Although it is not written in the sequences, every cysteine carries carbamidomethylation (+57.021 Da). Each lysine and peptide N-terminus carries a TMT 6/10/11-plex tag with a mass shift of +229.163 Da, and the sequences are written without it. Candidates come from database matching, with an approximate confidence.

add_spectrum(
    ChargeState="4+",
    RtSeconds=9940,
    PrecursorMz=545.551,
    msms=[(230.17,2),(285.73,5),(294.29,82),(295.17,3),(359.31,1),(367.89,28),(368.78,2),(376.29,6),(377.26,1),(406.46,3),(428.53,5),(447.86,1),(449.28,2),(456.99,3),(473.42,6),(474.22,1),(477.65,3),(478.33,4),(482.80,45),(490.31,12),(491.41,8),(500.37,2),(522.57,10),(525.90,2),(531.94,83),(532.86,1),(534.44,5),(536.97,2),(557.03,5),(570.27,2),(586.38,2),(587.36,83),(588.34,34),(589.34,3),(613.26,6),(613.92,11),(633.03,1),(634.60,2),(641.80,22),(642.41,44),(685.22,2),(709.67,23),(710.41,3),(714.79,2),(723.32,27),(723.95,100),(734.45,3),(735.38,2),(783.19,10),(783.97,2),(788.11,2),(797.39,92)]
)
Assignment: HSDELTSLLGYFPNK
Estimated confidence: very strong, 99%
Other candidates: none found
Mods: only the fixed ones
Formula: C94[13C]8H157N21[15N]2O29
Monoisotopic mass: 2178.1727 Da
Backbone bonds with an ion: 9 of 14
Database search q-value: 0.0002
From protein: DNA repair protein RAD50 (RAD50, Q92878)
Residues: 559-573
Species: Homo sapiens
Measured neutral mass: 2178.175 Da
Order not fixed by the main ion series: H1-L5, T6-S7
Peak identities: b12^2 797.39 | y3 587.36 | y3^2 294.29 | y3 isotope 588.34 | y4^2 367.89 | b11^2 723.32 | b10^2 641.80 | y2 490.31 | b9^2 613.26 | y1 376.29 | b8^2 557.03 | y7^2 534.44 | b5^2 406.46 | y4 734.45 | b7^2 500.37 | y3-NH3 570.27 | y1 isotope 377.26

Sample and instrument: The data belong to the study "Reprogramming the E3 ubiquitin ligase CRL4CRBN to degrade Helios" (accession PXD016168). Organism: Homo sapiens. The sample: run type: fraction series; strain: Jurkat; material: cells; health: T-cell acute lymphoblastic leukemia cell line; time: 4 hours; tmt channels: vehicle (DMSO) x3, ALV1 1 µM, ALV2 1 µM; fraction: 4. Digested with trypsin. MS/MS on Orbitrap Fusion Lumos, fragmentation by CID. Low-resolution MS/MS; allow 0.5 m/z on fragment masses.